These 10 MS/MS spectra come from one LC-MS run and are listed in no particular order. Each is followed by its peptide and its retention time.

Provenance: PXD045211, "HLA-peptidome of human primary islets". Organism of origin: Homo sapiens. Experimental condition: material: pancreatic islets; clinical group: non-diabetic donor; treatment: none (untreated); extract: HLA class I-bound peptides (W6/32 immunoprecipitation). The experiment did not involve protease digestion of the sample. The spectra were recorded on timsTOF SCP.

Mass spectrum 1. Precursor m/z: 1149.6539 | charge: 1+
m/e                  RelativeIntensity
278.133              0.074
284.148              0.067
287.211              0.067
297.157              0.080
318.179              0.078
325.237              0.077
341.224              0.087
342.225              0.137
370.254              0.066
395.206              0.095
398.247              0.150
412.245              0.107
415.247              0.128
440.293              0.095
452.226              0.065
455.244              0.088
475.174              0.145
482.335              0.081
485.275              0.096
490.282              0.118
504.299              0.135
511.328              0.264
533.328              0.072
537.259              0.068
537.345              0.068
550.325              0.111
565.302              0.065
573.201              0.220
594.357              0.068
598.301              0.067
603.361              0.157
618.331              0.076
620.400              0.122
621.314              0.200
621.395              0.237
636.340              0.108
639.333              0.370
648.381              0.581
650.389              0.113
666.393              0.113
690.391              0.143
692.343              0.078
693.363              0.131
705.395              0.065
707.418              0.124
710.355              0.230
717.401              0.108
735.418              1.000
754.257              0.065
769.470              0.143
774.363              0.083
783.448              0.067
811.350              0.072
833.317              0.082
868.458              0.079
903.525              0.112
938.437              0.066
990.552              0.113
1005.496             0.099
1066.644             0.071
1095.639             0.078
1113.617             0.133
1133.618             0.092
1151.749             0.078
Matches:
1) VQLVAHSPWL (99%)
Interpreted peaks:
318.179	y(2) +WL
415.247	y(3) +P
639.333	y(5) +HS
710.355	y(6) +A
341.224	b(3) +VQL
440.293	b(4) +V
511.328	b(5) +A
648.381	b(6) +H
735.418	b(7) +S
621.314	y(5)-H2O
692.343	y(6)-H2O
717.401	b(7)-H2O
620.400	a(6)
707.418	a(7)
395.206	internal VAHS
RT: 50.8 min

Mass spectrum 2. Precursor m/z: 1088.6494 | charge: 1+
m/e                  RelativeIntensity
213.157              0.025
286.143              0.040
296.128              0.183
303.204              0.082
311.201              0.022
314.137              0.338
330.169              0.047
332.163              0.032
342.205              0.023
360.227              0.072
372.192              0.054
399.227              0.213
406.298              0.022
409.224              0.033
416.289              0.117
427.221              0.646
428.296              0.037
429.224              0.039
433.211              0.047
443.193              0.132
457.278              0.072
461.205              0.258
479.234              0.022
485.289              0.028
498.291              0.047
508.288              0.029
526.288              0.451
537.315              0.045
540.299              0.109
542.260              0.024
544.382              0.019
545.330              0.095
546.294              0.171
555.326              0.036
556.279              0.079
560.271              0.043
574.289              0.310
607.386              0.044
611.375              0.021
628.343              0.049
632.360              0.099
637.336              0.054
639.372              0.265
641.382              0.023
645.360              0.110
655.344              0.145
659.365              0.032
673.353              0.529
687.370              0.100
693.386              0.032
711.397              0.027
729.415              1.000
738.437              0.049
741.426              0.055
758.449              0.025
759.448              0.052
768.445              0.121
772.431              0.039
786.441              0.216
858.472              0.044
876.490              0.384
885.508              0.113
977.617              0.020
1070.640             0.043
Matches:
1) LVFPSEIVGK (99%)
Interpreted peaks:
303.204	y(3) +VGK
416.289	y(4) +I
545.330	y(5) +E
632.360	y(6) +S
729.415	y(7) +P
876.490	y(8) +F
213.157	b(2) +LV
360.227	b(3) +F
457.278	b(4) +P
673.353	b(6) +SE
786.441	b(7) +I
885.508	b(8) +V
711.397	y(7)-H2O
858.472	y(8)-H2O
655.344	b(6)-H2O
768.445	b(7)-H2O
645.360	a(6)
758.449	a(7)
1070.640	precursor-H2O
296.128	internal PSE-H2O
314.137	internal PSE
330.169	internal SEI
332.163	internal FPS
342.205	internal EIV
399.227	internal EIVG
427.221	internal PSEI
461.205	internal FPSE
526.288	internal PSEIV
RT: 48.7 min

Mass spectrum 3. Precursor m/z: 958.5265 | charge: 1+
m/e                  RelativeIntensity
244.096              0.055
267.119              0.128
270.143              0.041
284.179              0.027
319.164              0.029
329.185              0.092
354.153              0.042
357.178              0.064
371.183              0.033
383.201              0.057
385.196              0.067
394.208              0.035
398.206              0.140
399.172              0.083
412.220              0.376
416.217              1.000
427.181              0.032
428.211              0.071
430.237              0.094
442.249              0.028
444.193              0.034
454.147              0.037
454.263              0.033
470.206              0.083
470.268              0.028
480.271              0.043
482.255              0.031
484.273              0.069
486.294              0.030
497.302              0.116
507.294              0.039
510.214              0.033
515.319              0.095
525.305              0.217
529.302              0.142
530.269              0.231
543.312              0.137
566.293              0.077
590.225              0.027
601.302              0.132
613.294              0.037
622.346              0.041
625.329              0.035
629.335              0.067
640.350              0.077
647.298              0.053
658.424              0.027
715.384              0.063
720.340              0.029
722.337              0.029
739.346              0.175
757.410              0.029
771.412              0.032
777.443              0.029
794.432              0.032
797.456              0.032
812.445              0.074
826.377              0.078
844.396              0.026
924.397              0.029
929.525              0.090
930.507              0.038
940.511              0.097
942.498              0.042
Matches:
1) SQLTLPATQ (90%)
2) TVQTIPQAT (10%)
The evidence is split between these peptides.
Interpreted peaks (first sequence):
319.164	y(3) +ATQ
416.217	y(4) +P
529.302	y(5) +L
329.185	b(3) +SQL
430.237	b(4) +T
543.312	b(5) +L
640.350	b(6) +P
812.445	b(8) +AT
398.206	y(4)-H2O
412.220	b(4)-H2O
525.305	b(5)-H2O
622.346	b(6)-H2O
794.432	b(8)-H2O
515.319	a(5)
940.511	precursor-H2O
270.143	internal PAT
RT: 37.8 min

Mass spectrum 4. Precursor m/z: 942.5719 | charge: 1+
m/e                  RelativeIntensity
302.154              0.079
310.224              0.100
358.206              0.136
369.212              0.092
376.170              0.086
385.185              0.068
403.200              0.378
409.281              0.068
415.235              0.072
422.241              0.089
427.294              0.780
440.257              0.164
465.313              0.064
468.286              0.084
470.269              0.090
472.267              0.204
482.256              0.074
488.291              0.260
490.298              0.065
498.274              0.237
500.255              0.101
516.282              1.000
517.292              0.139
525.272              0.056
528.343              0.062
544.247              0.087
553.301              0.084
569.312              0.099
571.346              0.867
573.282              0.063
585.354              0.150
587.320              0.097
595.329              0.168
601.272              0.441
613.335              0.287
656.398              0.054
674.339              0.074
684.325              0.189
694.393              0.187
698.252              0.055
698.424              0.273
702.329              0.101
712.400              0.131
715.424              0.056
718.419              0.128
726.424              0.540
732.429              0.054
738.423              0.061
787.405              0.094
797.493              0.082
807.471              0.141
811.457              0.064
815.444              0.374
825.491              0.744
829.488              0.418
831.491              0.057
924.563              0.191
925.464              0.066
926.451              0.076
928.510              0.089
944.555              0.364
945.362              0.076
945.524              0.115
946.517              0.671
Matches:
1) IPFGTPIVV (99%)
Interpreted peaks:
427.294	y(4)
528.343	y(5) +T
585.354	y(6) +G
732.429	y(7) +F
829.488	y(8) +P
358.206	b(3) +IPF
415.235	b(4) +G
516.282	b(5) +T
613.335	b(6) +P
726.424	b(7) +I
825.491	b(8) +V
409.281	y(4)-H2O
811.457	y(8)-H2O
498.274	b(5)-H2O
595.329	b(6)-H2O
807.471	b(8)-H2O
488.291	a(5)
698.424	a(7)
797.493	a(8)
924.563	precursor-H2O
302.154	internal PFG
369.212	internal GTPI
403.200	internal PFGT
500.255	internal PFGTP
517.292	b(5) isotope
RT: 65.7 min

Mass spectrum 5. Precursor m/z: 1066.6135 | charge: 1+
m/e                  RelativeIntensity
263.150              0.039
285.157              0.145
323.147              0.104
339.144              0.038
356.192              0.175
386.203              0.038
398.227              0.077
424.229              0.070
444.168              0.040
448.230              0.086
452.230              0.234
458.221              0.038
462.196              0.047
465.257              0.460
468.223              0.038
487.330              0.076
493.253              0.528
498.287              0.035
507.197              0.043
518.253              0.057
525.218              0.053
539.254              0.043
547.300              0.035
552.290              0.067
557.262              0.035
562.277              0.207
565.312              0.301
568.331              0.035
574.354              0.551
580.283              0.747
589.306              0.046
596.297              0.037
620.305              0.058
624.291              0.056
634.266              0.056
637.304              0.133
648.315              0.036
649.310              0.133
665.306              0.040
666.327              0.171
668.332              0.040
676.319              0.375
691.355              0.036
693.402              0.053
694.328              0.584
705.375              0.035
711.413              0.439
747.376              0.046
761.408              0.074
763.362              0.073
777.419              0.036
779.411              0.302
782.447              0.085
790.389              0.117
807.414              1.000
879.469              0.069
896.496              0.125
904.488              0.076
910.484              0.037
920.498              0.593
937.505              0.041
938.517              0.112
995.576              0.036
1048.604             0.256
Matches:
1) AVNAHSNILK (99%)
Interpreted peaks:
487.330	y(4)
574.354	y(5) +S
711.413	y(6) +H
782.447	y(7) +A
896.496	y(8) +N
995.576	y(9) +V
285.157	b(3) +AVN
356.192	b(4) +A
493.253	b(5) +H
580.283	b(6) +S
694.328	b(7) +N
807.414	b(8) +I
920.498	b(9) +L
693.402	y(6)-H2O
879.469	y(8)-NH3
562.277	b(6)-H2O
676.319	b(7)-H2O
790.389	b(8)-NH3
465.257	a(5)
552.290	a(6)
666.327	a(7)
779.411	a(8)
1048.604	precursor-H2O
323.147	internal NAH
339.144	internal HSN
452.230	internal HSNI
RT: 13.8 min

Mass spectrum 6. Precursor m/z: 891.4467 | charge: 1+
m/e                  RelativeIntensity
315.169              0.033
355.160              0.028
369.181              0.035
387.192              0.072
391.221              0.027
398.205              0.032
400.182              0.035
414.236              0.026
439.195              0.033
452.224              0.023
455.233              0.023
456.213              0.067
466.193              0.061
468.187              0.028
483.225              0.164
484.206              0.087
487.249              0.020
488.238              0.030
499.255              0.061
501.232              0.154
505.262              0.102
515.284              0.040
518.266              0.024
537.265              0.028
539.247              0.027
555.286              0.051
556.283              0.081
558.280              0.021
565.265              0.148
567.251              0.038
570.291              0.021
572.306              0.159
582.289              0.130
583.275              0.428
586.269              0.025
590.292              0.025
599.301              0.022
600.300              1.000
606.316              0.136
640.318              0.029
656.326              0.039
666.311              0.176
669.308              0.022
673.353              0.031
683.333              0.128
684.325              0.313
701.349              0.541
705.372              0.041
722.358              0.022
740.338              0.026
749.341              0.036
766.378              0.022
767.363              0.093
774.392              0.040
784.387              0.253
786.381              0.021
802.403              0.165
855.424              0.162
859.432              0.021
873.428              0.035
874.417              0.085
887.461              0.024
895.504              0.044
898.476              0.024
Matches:
1) GEVTNVTTA (99%)
Interpreted peaks:
391.221	y(4)
505.262	y(5) +N
606.316	y(6) +T
705.372	y(7) +V
387.192	b(4)
501.232	b(5) +N
600.300	b(6) +V
701.349	b(7) +T
802.403	b(8) +T
487.249	y(5)-H2O
488.238	y(5)-NH3
369.181	b(4)-H2O
483.225	b(5)-H2O
484.206	b(5)-NH3
582.289	b(6)-H2O
583.275	b(6)-NH3
683.333	b(7)-H2O
684.325	b(7)-NH3
784.387	b(8)-H2O
572.306	a(6)
673.353	a(7)
774.392	a(8)
873.428	precursor-H2O
874.417	precursor-NH3
315.169	internal VTN
414.236	internal VTNV
RT: 22.4 min

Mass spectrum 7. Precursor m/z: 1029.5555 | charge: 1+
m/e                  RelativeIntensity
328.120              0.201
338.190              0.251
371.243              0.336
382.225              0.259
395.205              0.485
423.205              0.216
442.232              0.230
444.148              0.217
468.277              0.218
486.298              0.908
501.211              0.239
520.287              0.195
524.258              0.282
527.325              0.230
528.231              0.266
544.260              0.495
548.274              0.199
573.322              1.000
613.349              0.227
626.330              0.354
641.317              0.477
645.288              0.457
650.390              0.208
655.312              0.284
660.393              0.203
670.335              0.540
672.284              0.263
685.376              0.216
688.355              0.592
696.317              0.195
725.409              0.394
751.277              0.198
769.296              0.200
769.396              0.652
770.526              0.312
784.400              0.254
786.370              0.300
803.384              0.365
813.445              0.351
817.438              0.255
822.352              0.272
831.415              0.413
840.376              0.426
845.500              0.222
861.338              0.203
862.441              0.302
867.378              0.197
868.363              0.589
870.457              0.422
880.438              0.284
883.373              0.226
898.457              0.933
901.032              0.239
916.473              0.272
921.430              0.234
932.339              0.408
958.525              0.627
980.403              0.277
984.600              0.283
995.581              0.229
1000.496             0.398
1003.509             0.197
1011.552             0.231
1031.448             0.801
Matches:
1) ILDDSPKEI (99%)
Interpreted peaks:
486.298	y(4)
573.322	y(5) +S
688.355	y(6) +D
803.384	y(7) +D
916.473	y(8) +L
544.260	b(5)
641.317	b(6) +P
769.396	b(7) +K
898.457	b(8) +E
468.277	y(4)-H2O
670.335	y(6)-H2O
786.370	y(7)-NH3
880.438	b(8)-H2O
870.457	a(8)
1011.552	precursor-H2O
442.232	internal SPKE
RT: 31.8 min

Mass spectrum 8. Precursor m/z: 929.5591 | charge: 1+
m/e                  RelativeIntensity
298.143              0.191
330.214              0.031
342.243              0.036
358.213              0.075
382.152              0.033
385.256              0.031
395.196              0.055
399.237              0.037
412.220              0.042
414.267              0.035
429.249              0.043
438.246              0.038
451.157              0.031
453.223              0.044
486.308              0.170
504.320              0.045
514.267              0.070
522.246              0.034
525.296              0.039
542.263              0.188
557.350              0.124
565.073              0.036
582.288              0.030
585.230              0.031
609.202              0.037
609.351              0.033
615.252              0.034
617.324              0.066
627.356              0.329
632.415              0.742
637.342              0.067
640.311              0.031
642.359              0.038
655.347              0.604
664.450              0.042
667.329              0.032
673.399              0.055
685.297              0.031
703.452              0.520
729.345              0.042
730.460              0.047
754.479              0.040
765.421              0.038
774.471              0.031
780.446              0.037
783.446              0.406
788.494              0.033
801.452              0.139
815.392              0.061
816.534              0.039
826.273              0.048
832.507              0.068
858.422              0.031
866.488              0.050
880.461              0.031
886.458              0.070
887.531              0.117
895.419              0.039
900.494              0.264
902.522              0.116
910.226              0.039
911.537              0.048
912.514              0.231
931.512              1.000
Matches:
1) PEAPFLKK (99%)
Interpreted peaks:
632.415	y(5)
703.452	y(6) +A
832.507	y(7) +E
298.143	b(3) +PEA
395.196	b(4) +P
542.263	b(5) +F
655.347	b(6) +L
783.446	b(7) +K
637.342	b(6)-H2O
765.421	b(7)-H2O
514.267	a(5)
627.356	a(6)
911.537	precursor-H2O
912.514	precursor-NH3
358.213	internal PFL
429.249	internal APFL
486.308	internal PFLK
RT: 34.8 min

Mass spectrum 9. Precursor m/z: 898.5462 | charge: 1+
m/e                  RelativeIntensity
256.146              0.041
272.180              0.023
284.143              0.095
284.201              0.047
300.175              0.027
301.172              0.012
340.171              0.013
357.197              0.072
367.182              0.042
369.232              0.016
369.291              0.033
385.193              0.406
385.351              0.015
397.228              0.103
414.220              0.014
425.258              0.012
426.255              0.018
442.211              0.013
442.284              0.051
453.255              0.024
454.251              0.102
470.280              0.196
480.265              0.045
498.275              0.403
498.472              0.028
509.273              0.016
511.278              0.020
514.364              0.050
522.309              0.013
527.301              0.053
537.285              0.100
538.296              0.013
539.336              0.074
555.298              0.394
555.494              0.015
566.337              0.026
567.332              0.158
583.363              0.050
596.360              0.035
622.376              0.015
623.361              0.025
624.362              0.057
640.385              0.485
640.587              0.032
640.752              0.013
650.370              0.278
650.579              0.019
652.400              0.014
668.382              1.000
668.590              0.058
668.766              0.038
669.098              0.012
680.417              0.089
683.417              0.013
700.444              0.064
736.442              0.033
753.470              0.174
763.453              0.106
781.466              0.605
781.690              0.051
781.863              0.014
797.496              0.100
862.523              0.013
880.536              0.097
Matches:
1) TPWLGLIV (99%)
Interpreted peaks:
514.364	y(5)
700.444	y(6) +W
797.496	y(7) +P
385.193	b(3) +TPW
498.275	b(4) +L
555.298	b(5) +G
668.382	b(6) +L
781.466	b(7) +I
480.265	b(4)-H2O
537.285	b(5)-H2O
650.370	b(6)-H2O
763.453	b(7)-H2O
357.197	a(3)
470.280	a(4)
527.301	a(5)
640.385	a(6)
753.470	a(7)
880.536	precursor-H2O
256.146	internal PW-CO
272.180	internal WL-CO
284.143	internal PW
284.201	internal LGL
300.175	internal WL
397.228	internal PWL
454.251	internal PWLG
567.332	internal PWLGL
680.417	internal PWLGLI
538.296	b(5)-H2O isotope
RT: 72.3 min

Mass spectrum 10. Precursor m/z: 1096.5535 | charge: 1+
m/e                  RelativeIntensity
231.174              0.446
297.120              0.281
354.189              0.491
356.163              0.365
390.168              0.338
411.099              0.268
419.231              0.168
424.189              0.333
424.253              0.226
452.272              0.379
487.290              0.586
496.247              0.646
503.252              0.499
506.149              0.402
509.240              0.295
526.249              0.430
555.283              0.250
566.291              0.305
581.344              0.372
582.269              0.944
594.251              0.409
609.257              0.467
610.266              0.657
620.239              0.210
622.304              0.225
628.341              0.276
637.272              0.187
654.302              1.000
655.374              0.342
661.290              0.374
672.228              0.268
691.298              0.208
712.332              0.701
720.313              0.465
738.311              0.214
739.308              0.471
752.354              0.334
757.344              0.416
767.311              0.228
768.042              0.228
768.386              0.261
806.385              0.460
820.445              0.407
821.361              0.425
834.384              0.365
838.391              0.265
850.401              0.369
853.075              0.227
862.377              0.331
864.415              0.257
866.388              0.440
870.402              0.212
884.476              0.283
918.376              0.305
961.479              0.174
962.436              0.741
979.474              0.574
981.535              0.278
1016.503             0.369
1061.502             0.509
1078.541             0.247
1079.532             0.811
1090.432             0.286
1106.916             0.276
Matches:
1) DPPNWQQLV (99%)
Interpreted peaks:
231.174	y(2) +LV
487.290	y(4) +QQ
884.476	y(7) +PNW
981.535	y(8) +P
424.189	b(4)
610.266	b(5) +W
738.311	b(6) +Q
866.388	b(7) +Q
979.474	b(8) +L
720.313	b(6)-H2O
961.479	b(8)-H2O
962.436	b(8)-NH3
582.269	a(5)
838.391	a(7)
1078.541	precursor-H2O
1079.532	precursor-NH3
526.249	internal PNWQ
654.302	internal PNWQQ
RT: 61.0 min